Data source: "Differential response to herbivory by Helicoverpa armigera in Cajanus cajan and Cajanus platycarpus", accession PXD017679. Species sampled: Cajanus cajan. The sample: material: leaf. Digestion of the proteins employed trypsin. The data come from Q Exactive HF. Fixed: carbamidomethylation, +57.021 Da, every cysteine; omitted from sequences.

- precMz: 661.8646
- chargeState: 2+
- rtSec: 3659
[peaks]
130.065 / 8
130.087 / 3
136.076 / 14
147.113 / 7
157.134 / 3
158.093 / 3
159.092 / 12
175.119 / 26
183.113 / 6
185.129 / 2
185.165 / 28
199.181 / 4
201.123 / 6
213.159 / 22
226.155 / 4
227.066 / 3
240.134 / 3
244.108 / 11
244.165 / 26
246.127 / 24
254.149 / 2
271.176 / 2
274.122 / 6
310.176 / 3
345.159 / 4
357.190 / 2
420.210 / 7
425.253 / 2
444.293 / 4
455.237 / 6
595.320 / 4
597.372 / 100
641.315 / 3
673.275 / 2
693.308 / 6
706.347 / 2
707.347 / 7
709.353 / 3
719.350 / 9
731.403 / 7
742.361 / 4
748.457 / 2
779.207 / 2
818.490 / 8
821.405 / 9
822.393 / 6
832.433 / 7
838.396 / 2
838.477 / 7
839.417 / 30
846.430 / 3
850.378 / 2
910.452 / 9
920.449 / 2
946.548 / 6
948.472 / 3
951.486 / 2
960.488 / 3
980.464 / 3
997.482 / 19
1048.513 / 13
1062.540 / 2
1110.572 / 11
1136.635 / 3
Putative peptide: VLISAPTWGNHK
Confidence: 99%
Molecular formula: C61H95N17O16
Calculated monoisotopic mass: 1321.7143 Da
Mass error: +0.3 ppm
Bond coverage: 8 of 11
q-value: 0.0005
Organism: Cajanus cajan
Neutral mass: 1321.715 Da
Matched peaks: 130.087 y1-NH3, 147.113 y1, 159.092 imm. W, 185.165 a2, 213.159 b2, 420.210 y7(2+), 455.237 y4, 641.315 y5, 693.308 int PTWGNH, 742.361 y6, 821.405 y7-H2O, 822.393 y7-NH3, 839.417 y7, 910.452 y8, 980.464 y9-NH3, 997.482 y9, 1110.572 y10